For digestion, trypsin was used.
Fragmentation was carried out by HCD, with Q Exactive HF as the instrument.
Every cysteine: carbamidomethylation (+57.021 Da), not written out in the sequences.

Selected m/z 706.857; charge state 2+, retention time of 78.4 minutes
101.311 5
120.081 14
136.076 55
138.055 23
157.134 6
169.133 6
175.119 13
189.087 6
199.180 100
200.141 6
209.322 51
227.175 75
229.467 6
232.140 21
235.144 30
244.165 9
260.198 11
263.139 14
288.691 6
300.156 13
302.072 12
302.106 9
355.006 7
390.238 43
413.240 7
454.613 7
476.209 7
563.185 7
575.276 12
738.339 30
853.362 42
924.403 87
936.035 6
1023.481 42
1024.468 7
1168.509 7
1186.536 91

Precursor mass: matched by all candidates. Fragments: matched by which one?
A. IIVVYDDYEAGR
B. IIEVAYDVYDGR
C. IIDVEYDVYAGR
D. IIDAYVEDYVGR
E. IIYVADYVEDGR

E, IIYVADYVEDGR. For the b and y ions, the match counts are 4 for A, 4 for B, 4 for C, 6 for D and 11 for E.

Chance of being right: 0.99
Fragment matches: y1+ (175.119), y2+ (232.140), y4+ (476.209), y5+ (575.276), y6+ (738.339), y7+ (853.362), y8+ (924.403), y9+ (1023.481), y10+ (1186.536), b2+ (227.175), b3+ (390.238), a2+ (199.180), int YV-CO (235.144), int YV (263.139), imm Y (136.076)